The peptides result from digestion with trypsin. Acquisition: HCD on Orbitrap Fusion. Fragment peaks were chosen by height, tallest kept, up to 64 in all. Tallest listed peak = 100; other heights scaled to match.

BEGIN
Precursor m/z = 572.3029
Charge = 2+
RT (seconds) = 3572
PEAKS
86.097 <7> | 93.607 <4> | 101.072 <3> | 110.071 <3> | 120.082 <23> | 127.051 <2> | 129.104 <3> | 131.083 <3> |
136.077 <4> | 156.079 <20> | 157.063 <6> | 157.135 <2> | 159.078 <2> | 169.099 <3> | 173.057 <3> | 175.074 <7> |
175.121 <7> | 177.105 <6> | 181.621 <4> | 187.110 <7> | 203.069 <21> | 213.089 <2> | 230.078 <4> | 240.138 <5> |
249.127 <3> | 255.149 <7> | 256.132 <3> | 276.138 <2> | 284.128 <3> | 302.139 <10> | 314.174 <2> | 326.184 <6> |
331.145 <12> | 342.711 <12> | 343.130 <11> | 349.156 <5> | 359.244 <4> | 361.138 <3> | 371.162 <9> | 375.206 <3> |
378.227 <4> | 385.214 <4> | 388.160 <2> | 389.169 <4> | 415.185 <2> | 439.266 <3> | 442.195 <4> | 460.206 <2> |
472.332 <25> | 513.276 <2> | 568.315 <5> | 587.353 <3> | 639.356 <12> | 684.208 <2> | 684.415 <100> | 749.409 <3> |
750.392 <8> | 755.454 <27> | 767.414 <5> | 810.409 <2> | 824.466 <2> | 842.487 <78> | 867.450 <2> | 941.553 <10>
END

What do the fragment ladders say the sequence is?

The 2+ precursor at m/z 572.3029 corresponds to a neutral mass of 1142.591 Da.

y ions in order from the C-terminus, measured from water plus a proton (19.018):
y1 175.121: +156.103 = R
y3 359.244: +184.123 = tentatively A + L/I, order unknown
y4 472.332: +113.088 = L/I
y5 587.353: +115.021 = D
y6 684.415: +97.062 = P
y7 755.454: +71.039 = A
y8 842.487: +87.033 = S
y9 941.553: +99.066 = V
From the final y ion to the whole peptide (MH+): 202.05 = tentatively D + S, order unknown

Series: b; read from: N-terminus; start: a proton (1.007):
b2 203.069: +202.062 = tentatively A + M, or C + V, or D + S, order unknown
b3 302.139: +99.070 = V
b4 389.169: +87.030 = S
b5 460.206: +71.037 = A

These singly charged ions give only part of the sequence: (202.062 Da)VSAPDL(184.123 Da)R. L = Leu or Ile.

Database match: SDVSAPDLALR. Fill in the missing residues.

SD accounts for the 202.062 gap (calc. 202.059).
AL accounts for the 184.123 gap (calc. 184.121).
The peptide's calculated mass is 1142.593 Da.

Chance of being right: 99%
Assignments: 86.097 is imm L/I, 131.083 is int SA-CO, 159.078 is int SA, 169.099 is int AP, 175.074 is a2, 175.121 is y1, 187.110 is int VS, 203.069 is b2, 213.089 is int PD, 256.132 is int SAP, 284.128 is b3-H2O, 302.139 is b3, 342.711 is y6++, 359.244 is y3, 371.162 is b4-H2O, 378.227 is y7++, 389.169 is b4, 442.195 is b5-H2O, 460.206 is b5, 472.332 is y4, 587.353 is y5, 684.415 is y6, 755.454 is y7, 824.466 is y8-H2O, 842.487 is y8, 941.553 is y9